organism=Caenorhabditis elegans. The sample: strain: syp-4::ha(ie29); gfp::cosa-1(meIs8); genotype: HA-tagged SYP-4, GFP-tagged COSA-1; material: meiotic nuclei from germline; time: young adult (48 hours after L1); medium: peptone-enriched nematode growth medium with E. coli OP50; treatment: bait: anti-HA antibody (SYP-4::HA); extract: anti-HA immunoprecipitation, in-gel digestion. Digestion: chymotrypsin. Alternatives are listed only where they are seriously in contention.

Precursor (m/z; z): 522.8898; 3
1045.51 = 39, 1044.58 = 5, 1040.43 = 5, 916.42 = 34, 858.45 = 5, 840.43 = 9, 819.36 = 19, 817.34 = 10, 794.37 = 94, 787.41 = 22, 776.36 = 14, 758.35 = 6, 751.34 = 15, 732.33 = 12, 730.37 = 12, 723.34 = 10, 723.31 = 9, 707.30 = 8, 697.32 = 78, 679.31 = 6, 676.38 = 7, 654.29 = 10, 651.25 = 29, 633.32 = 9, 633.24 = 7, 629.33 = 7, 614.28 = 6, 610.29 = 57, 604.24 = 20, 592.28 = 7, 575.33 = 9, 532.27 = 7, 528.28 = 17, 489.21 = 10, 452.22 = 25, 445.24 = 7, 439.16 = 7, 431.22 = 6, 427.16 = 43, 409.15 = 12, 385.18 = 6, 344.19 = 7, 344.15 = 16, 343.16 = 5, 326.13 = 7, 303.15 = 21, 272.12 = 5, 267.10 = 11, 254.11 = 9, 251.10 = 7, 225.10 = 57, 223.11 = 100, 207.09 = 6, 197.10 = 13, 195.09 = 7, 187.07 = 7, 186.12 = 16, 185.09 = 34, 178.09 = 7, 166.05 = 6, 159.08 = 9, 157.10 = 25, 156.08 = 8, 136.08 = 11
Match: SHHSSDPSKDGEHF (high)
Molecular formula: C65H91N21O25
Theoretical neutral mass: 1565.6495 Da
Precursor error: -1.2 ppm
Explained intensity: 28%
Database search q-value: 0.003
From protein: Reticulocalbin-3 (calu-1, G5EBH7)
Protein positions: 17-30
Protein's organism: Caenorhabditis elegans
Neutral mass: 1565.648 Da
Peptide ends: one end was not made by the enzyme
Ion assignments: 225.10 = b2; 427.16 = internal HSSD; 916.42 = y8; 651.25 = b6; 303.15 = y2; 604.24 = y5; 819.36 = y7; 344.15 = b3-H2O; 197.10 = a2; 732.33 = y6; 489.21 = y4; 633.24 = b6-H2O; 439.16 = internal DGEH; 326.13 = b6(2+); 207.09 = b2-H2O; 614.28 = internal PSKDGE